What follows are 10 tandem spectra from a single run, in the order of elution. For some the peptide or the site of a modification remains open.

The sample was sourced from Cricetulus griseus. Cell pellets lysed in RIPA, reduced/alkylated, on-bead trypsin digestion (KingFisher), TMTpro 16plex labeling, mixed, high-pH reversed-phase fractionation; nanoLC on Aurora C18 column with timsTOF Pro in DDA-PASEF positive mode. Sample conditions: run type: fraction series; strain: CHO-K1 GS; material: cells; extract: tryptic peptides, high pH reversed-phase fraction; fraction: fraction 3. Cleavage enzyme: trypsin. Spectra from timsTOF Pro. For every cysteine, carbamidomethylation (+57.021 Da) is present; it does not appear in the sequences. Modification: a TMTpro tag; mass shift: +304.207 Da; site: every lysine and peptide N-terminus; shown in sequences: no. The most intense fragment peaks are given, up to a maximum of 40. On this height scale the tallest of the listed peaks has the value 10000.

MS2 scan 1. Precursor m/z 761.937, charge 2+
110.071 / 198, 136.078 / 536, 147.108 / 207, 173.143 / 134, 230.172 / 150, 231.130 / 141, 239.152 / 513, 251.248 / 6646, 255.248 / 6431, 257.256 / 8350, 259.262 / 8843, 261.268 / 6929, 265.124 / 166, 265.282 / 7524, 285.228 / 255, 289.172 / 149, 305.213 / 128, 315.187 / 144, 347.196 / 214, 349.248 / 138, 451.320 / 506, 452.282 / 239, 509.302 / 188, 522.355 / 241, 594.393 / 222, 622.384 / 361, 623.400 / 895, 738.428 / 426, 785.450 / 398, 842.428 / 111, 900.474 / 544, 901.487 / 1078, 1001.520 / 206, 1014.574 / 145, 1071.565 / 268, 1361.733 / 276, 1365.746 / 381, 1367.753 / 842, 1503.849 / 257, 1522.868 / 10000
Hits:
1. FGIYDTAK (confidence 90%)
Monoisotopic mass: 1521.8688 Da
Explained peaks: 1522.87 (precursor), 901.49 (y5), 623.40 (y3), 900.47 (b5), 451.32 (y1), 738.43 (y4), 785.45 (b4), 622.38 (b3), 522.36 (y2), 452.28 (b1), 594.39 (a3), 1001.52 (b6), 509.30 (b2), 1014.57 (y6), 305.21 (whole tag)

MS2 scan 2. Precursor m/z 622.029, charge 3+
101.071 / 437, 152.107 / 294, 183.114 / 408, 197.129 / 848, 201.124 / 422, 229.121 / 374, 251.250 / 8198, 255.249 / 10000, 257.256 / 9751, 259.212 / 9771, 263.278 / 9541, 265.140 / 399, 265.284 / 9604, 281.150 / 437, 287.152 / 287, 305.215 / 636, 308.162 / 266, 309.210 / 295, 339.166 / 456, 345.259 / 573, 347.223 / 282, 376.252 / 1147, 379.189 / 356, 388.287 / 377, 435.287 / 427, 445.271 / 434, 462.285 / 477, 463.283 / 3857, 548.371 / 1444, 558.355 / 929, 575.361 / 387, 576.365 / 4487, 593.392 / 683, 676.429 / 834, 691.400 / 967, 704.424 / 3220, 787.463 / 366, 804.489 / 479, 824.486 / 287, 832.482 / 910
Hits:
1. ASLQQLDLGS(-18.01)NK (confidence 85%)
2. anything else (confidence 15%)
Monoisotopic mass: 1863.0711 Da | Protein's organism: Cricetulus griseus
Explained peaks: 576.37 (b3), 463.28 (b2), 704.42 (b4), 548.37 (a3), 376.25 (b1), 691.40 (y4), 558.36 (b3-H2O), 832.48 (b5), 676.43 (a4), 305.22 (whole tag), 804.49 (y5), 101.07 (immonium Q), 445.27 (b2-H2O), 435.29 (a2), 787.46 (y5-NH3)

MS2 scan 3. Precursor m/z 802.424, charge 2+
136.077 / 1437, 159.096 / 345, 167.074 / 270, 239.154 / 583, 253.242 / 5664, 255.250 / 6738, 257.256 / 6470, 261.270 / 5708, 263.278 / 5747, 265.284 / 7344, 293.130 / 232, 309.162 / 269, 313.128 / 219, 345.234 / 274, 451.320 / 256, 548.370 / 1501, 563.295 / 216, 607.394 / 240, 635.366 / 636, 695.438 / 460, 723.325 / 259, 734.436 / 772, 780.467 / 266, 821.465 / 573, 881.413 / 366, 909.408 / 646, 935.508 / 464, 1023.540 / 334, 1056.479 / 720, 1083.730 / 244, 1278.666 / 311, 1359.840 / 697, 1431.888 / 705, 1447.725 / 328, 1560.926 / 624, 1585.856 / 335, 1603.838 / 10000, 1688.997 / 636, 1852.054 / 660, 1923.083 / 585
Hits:
1. EECWFPK (confidence 60%)
2. anything else (confidence 40%)
Explained peaks: 1603.84 (precursor), 548.37 (y2), 1056.48 (b5), 909.41 (b4), 695.44 (y3), 881.41 (a4), 723.33 (b3), 451.32 (y1), 563.30 (b2)

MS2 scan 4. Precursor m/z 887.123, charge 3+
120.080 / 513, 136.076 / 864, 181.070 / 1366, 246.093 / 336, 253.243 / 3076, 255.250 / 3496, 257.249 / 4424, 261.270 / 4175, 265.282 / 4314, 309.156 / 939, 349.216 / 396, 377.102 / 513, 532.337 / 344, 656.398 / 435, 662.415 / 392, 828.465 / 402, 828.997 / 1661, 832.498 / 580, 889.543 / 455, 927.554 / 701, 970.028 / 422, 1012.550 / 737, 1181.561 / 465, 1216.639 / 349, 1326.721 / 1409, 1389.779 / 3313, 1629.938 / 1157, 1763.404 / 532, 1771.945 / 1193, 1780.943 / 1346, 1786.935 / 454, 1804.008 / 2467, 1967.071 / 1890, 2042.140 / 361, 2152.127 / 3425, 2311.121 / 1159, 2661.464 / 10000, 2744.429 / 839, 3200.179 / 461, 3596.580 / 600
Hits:
1. LNQATISSNRPGLFYGQCSEI (confidence 85%)
2. anything else (confidence 15%)
Monoisotopic mass: 2658.3396 Da | Protein's organism: Cricetulus griseus
Explained peaks: 1389.78 (b10), 1804.01 (b14), 1967.07 (b15), 136.08 (immonium Y), 1012.55 (b16^2), 927.55 (b6-H2O), 120.08 (immonium F), 532.34 (b2)

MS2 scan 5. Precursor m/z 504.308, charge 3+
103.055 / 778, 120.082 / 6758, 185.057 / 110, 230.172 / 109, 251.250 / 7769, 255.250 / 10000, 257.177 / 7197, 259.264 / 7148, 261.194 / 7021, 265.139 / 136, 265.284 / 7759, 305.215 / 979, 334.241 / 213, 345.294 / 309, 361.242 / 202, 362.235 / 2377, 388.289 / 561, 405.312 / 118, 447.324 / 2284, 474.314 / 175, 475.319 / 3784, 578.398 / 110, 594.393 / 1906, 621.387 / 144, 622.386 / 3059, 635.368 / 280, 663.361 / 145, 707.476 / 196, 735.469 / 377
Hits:
1. GLFIIDD(-18.01)K (confidence 45%)
2. GLFIID(-18.01)DK (confidence 45%)
Explained peaks (best match): 120.08 (immonium F), 475.32 (b2), 622.39 (b3), 362.24 (b1), 447.32 (a2), 594.39 (a3), 305.22 (whole tag), 735.47 (b4), 334.24 (a1), 707.48 (a4), 663.36 (y3)

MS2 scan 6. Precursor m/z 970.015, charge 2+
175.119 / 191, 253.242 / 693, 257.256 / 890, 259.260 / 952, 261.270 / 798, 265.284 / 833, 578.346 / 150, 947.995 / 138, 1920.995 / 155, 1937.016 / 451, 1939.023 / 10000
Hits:
1. ATTPQFPDMILSASR (confidence 60%)
2. anything else (confidence 40%)
Explained peaks: 1939.02 (precursor), 175.12 (y1), 578.35 (b3)

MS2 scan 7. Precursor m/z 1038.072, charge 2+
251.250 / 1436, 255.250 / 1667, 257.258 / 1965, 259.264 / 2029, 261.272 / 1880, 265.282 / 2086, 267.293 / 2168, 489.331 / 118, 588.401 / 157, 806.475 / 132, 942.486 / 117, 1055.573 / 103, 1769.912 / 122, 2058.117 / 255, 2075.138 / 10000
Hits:
1. LAVMSVDLGSESMK (confidence 90%)
Monoisotopic mass: 2074.1299 Da
Explained peaks: 2075.14 (precursor), 588.40 (b3), 806.48 (b5), 489.33 (b2), 942.49 (y6), 1055.57 (y7)

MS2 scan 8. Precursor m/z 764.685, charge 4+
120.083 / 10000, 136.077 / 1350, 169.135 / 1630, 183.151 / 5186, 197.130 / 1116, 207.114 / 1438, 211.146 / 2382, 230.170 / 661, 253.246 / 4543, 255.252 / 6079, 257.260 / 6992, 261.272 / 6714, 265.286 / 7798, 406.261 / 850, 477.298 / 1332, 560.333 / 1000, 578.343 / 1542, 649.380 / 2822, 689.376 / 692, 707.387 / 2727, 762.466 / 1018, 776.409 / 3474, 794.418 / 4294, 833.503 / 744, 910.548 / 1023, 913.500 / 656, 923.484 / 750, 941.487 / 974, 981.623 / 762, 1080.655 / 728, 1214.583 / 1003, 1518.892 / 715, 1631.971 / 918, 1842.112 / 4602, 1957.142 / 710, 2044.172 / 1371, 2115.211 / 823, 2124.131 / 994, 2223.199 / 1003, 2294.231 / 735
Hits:
1. TATESFASDPILYRPVAVALDT(-18.01)K (confidence 60%)
2. TATESFASDPILYRPVAVALD(-18.01)TK (confidence 30%)
Explained peaks (best match): 1842.11 (y14), 794.42 (b5), 776.41 (b5-H2O), 649.38 (y3), 707.39 (b4), 169.14 (int PV-CO), 578.34 (b3), 2044.17 (y16), 136.08 (immonium Y), 477.30 (b2), 197.13 (int PV), 762.47 (y4), 1214.58 (b9), 2223.20 (b18), 560.33 (b3-H2O), 2124.13 (b17), 941.49 (b6), 1631.97 (y12), 406.26 (b1), 2115.21 (y17), 923.48 (b6-H2O), 833.50 (y5), 2294.23 (b19), 1518.89 (y11), 1957.14 (y15), 689.38 (b4-H2O)

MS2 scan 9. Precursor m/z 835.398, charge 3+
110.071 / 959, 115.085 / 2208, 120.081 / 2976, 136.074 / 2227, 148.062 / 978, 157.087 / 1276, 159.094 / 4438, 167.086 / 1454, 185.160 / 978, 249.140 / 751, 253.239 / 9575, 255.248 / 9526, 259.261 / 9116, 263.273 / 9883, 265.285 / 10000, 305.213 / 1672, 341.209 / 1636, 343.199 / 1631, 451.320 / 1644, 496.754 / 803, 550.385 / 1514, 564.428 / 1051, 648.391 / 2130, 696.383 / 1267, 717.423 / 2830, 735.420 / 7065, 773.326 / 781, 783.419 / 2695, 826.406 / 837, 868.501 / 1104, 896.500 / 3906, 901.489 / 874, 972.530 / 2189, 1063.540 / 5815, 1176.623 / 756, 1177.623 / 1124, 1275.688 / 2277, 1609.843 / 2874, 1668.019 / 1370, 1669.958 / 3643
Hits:
1. LTESPCALVASQYGWSGNME (confidence 90%)
Monoisotopic mass: 2503.1684 Da | Protein's organism: Cricetulus griseus
Explained peaks: 735.42 (b4), 1063.54 (b7), 159.09 (immonium W), 1275.69 (b9), 136.07 (immonium Y), 648.39 (b3), 305.21 (whole tag), 148.06 (y1), 1176.62 (b8)

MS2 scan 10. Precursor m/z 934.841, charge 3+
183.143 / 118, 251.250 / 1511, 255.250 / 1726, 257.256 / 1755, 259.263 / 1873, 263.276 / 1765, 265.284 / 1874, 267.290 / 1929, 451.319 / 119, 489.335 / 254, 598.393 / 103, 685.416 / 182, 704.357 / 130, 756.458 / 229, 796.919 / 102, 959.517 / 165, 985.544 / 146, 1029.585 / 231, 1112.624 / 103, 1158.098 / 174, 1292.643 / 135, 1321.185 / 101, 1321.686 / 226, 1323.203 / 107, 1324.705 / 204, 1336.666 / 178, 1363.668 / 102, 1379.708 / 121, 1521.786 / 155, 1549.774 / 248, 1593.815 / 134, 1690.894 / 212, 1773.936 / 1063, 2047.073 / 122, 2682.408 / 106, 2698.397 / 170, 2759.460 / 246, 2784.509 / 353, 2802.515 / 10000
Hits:
1. LAPITNDPTEAAAVGAVEASFK with a sodium ion in place of a proton (+21.982 Da) (unlocalised) (confidence 40%)
2. anything else (confidence 60%)
Explained peaks: 2802.52 (precursor), 1773.94 (y15), 489.34 (b2), 1029.59 (b7), 756.46 (y4), 1690.89 (b14), 685.42 (y3), 2047.07 (b18), 451.32 (y1), 598.39 (y2), 1112.62 (y8)